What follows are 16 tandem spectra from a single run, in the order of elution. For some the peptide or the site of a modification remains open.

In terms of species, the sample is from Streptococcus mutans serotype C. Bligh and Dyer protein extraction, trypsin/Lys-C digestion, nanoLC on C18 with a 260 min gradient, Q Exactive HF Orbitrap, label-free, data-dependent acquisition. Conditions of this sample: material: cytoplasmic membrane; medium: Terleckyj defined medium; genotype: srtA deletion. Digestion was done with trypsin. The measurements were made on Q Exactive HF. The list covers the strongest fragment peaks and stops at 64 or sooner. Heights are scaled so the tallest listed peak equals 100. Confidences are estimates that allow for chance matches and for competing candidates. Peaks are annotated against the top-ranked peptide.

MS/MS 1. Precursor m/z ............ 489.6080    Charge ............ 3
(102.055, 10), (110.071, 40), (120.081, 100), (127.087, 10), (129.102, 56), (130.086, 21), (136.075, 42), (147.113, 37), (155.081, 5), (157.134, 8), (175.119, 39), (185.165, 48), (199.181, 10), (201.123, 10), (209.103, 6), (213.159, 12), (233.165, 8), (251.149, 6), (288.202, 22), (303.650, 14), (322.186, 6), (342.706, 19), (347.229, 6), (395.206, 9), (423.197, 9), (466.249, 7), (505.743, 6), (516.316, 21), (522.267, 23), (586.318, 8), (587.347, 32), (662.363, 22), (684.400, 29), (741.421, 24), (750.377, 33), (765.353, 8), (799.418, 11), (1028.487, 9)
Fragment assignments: none made
Likeliest peptide: not identified

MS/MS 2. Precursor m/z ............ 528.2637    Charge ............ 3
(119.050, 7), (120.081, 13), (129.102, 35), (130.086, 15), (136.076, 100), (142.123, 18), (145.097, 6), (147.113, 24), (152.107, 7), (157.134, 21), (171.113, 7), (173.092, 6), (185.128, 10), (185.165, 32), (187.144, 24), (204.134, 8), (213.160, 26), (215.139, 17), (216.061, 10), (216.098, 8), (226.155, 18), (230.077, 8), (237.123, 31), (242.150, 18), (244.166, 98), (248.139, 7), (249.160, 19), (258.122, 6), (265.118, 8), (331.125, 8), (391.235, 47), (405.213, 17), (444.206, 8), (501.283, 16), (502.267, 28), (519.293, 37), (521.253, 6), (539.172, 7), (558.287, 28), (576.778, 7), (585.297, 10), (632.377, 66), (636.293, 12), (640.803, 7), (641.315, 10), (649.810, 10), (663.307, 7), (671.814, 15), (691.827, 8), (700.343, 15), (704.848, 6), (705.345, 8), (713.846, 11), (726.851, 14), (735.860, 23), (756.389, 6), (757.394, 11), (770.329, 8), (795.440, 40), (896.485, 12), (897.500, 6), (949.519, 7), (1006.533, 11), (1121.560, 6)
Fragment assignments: none made
Likeliest peptide: unassigned

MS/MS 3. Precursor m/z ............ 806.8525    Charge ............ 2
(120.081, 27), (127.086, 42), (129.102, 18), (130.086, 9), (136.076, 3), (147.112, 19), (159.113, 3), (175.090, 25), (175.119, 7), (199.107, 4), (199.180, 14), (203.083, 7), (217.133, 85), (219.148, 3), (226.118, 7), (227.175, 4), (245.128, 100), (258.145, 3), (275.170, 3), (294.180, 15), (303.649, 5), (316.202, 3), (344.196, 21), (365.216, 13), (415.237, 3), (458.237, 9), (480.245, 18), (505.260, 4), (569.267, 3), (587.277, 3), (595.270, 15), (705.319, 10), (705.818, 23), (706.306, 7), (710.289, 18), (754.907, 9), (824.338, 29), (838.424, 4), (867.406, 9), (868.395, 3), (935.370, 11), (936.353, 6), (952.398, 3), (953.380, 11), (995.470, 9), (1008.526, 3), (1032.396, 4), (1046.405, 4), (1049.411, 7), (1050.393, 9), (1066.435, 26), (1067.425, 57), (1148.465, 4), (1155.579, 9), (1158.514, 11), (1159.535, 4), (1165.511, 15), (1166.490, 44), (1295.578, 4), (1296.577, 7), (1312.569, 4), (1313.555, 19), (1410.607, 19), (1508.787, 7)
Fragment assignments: none made
Likeliest peptide: unidentified

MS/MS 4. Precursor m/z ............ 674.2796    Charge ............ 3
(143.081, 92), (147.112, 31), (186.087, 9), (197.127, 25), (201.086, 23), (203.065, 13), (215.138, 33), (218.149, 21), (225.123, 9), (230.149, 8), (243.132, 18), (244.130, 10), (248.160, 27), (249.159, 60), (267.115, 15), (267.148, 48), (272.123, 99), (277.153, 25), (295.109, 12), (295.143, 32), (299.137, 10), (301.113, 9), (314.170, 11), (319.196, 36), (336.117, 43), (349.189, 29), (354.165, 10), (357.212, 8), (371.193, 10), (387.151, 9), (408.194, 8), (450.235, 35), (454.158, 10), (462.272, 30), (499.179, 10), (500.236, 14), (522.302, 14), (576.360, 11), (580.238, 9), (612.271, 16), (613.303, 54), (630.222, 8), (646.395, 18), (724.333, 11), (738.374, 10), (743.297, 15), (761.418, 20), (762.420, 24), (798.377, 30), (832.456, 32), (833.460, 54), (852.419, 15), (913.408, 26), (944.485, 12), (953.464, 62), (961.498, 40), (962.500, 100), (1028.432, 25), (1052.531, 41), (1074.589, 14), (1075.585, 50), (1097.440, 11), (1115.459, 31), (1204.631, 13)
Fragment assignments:
147.112: y1
230.149: y2-H2O
248.160: y2
249.159: a2
277.153: b2
301.113: int DGQ
319.196: y3
336.117: int YGD
450.235: y4
499.179: int YYGD
612.271: b5
613.303: y5
724.333: y6-NH3
743.297: b6
798.377: y7
913.408: y8
1028.432: y9
1097.440: y10-H2O
1115.459: y10
Likeliest peptide: LYYGDMYSDDGQYMATK 99%
Bond coverage: 12 of 16
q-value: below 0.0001
From protein: Glucosyltransferase-S (gtfD, P49331)
Looks chimeric with: AAEIEADAILMAK, 2+, precursor 673.36. Ions: b2 143.081, y2 218.149, b3 272.123, y3 349.189, y4 462.272, y6 646.395, y7 761.418, y8 832.456, y9 961.498, y10 1074.589

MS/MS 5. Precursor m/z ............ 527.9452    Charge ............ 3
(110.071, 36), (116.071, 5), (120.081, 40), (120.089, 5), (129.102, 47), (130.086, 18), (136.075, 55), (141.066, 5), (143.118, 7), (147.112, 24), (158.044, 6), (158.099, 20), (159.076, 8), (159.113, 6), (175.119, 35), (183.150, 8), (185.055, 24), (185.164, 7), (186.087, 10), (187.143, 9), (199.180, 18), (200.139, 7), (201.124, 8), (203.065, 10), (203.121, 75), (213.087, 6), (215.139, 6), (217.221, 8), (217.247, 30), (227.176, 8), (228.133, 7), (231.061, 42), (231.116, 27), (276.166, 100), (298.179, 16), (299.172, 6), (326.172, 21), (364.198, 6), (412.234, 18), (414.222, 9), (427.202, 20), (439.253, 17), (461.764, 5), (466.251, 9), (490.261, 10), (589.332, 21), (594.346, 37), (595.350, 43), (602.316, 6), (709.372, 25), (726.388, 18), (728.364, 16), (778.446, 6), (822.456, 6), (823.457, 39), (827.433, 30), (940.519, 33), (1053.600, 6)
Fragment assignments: none made
Likeliest peptide: no confident match

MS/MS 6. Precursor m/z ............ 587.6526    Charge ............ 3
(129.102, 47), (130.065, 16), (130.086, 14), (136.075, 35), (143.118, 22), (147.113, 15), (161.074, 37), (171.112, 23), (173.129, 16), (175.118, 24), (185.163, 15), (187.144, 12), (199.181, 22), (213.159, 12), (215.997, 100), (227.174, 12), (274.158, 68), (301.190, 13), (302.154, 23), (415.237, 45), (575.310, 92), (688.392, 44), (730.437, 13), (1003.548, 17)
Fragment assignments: none made
Likeliest peptide: no reliable match

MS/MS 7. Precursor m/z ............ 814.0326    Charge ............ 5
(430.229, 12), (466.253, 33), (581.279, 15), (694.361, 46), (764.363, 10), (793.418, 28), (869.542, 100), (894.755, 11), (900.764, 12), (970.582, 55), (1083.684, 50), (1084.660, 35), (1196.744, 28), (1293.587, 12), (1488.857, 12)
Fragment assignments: none made
Likeliest peptide: no peptide assigned

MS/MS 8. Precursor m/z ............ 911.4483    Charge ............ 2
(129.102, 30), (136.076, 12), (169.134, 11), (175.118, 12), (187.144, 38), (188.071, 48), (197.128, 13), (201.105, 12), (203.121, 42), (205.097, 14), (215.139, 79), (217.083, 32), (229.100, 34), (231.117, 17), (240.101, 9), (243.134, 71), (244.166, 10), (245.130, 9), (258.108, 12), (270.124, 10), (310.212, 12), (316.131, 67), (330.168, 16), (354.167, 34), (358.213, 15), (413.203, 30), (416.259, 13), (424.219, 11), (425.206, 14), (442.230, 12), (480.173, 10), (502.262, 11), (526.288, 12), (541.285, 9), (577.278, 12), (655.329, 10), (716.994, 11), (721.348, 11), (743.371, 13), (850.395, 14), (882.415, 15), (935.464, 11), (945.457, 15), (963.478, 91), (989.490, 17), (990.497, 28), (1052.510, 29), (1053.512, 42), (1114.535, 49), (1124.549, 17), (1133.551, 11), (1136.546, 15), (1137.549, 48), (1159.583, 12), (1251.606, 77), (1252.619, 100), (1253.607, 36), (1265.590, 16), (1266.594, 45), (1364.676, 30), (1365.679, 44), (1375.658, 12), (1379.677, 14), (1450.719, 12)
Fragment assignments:
136.076: immonium Y
205.097: y1
215.139: a2
243.134: b2
310.212: int IPV
316.131: y2-H2O
330.168: int SEL
413.203: int PVSE
480.173: int YNSD
526.288: int PVSEL
655.329: int PVSELE
850.395: b7
963.478: b8
Likeliest peptide: IEYNSDKIPVSELEW 90%
Bond coverage: 4 of 14
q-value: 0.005
From protein: ABC transporter ATP-binding protein (SMU_1348c, Q8CM14)

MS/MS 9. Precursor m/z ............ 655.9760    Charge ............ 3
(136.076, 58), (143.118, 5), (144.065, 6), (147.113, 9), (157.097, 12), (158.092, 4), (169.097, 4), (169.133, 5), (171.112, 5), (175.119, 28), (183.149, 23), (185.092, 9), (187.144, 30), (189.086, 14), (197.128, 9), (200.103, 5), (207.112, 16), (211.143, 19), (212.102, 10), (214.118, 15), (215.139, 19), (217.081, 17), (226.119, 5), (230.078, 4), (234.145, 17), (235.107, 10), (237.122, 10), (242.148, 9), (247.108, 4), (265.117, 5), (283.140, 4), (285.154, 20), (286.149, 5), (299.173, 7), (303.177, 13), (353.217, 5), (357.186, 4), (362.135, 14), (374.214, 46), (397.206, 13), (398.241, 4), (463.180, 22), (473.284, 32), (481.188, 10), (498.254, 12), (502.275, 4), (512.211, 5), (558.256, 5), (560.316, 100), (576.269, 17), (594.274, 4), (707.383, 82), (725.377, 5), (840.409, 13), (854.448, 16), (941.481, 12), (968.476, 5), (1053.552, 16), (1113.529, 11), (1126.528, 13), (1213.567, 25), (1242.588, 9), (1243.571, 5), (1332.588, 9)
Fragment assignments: none made
Likeliest peptide: unidentified

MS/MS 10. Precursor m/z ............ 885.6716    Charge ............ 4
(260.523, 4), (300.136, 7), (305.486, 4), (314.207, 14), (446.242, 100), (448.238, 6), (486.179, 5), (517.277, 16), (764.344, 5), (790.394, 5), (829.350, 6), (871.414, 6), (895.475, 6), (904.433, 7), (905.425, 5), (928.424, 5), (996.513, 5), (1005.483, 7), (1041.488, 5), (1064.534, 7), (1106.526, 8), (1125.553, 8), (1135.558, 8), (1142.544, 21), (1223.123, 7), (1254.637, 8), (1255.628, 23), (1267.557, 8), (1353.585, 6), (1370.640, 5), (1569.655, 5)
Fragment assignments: none made
Likeliest peptide: unidentified
Some peaks fit a peptide that may have been co-isolated: TIVFNTNHDVLDGTETVISGASC[+57.0215]TTNC[+57.0215]LAPMAK, 4+, precursor 885.17. Ions: b3 314.207, y4 446.242, y5 517.277, y7 790.394, y8 904.433, y9 1005.483, y10 1106.526

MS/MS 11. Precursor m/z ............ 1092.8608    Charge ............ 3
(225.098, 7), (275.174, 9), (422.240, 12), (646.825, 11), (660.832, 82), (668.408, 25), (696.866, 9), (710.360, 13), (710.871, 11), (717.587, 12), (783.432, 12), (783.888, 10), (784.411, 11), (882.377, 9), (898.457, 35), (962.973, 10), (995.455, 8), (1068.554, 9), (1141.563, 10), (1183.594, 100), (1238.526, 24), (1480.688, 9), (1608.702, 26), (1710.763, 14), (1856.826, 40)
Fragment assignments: none made
Likeliest peptide: unassigned

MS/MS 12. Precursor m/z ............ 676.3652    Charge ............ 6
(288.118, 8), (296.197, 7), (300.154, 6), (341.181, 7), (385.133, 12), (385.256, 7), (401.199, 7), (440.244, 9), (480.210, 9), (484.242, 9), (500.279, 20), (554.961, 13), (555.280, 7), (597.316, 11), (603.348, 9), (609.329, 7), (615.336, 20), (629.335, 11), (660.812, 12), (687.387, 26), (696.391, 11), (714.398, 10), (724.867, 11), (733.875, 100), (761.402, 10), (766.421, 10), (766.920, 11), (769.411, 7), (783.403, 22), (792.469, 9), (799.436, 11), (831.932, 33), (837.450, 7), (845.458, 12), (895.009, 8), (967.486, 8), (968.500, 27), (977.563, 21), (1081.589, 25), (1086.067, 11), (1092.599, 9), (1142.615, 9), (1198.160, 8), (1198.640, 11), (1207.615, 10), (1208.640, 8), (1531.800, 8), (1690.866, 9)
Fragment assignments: none made
Likeliest peptide: none found

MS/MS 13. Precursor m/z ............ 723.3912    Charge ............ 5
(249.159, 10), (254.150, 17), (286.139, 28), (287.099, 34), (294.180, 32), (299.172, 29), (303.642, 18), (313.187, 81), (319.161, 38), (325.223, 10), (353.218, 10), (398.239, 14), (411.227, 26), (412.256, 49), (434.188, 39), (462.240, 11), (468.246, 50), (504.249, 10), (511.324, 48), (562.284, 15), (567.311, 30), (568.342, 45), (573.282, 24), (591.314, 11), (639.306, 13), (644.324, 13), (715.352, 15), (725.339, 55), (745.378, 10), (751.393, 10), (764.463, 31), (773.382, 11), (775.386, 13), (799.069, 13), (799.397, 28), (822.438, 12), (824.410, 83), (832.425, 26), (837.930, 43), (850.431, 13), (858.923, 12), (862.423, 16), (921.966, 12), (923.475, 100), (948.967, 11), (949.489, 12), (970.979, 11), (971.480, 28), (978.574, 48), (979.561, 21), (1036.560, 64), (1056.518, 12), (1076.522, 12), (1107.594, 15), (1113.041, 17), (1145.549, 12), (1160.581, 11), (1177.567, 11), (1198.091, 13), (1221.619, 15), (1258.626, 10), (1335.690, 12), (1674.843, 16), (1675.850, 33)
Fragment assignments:
254.150: int VGP
286.139: int DVA
299.172: int AQV
313.187: b3
319.161: y3
353.218: int VVGP
398.239: int AQVV
412.256: b4
434.188: y4
462.240: y8++
511.324: b5
562.284: y5
568.342: b6
639.306: int PEINNA
725.339: y6
764.463: b8
773.382: y21+++
822.438: y22+++
824.410: y7
837.930: y15++
923.475: y8
978.574: b10
1036.560: y9
1107.594: y10
1221.619: y11
1335.690: y12
1674.843: y15
Likeliest peptide: IAQVVGPVVDVAFATDDKLPEINNALVVYKDGDK 99%
Bond coverage: 19 of 33
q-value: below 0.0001
From protein: ATP synthase subunit beta (atpD, P95789)

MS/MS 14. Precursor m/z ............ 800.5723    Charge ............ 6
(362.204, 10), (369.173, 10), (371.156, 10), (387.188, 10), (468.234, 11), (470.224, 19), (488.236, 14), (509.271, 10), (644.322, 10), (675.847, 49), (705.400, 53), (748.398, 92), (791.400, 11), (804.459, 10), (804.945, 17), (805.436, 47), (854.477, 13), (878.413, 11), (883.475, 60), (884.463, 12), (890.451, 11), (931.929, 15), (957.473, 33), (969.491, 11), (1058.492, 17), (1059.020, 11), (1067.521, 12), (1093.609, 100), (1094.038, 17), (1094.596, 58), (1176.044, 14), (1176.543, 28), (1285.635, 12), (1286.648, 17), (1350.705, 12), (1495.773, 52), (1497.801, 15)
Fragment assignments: none made
Likeliest peptide: no peptide assigned

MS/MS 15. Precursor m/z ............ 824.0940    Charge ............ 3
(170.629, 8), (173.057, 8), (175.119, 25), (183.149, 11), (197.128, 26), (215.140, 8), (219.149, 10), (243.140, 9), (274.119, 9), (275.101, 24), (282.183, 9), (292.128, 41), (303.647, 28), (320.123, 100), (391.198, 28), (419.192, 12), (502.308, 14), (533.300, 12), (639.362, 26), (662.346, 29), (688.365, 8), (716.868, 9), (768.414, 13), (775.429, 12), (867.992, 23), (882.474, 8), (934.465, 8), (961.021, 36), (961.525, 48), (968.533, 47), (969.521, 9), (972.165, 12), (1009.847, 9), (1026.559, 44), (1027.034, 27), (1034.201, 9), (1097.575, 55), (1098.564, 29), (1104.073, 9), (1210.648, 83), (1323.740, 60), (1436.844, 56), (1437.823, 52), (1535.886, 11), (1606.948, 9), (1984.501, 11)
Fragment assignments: none made
Likeliest peptide: no reliable match

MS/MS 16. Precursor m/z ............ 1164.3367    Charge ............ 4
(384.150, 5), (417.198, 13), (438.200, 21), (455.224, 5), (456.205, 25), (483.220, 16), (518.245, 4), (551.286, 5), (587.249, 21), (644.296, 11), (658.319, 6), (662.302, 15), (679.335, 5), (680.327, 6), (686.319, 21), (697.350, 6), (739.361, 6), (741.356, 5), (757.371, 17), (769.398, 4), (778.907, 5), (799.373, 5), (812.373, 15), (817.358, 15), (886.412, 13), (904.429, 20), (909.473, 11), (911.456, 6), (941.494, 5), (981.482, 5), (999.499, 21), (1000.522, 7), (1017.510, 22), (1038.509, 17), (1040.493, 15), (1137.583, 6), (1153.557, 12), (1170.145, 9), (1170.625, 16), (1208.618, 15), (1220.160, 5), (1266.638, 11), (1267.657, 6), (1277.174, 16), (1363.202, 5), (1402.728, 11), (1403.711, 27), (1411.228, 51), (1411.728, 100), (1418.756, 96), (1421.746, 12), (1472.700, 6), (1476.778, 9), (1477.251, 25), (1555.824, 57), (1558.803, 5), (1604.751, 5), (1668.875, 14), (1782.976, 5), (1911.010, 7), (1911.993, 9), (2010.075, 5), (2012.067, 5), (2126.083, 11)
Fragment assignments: none made
Likeliest peptide: no peptide assigned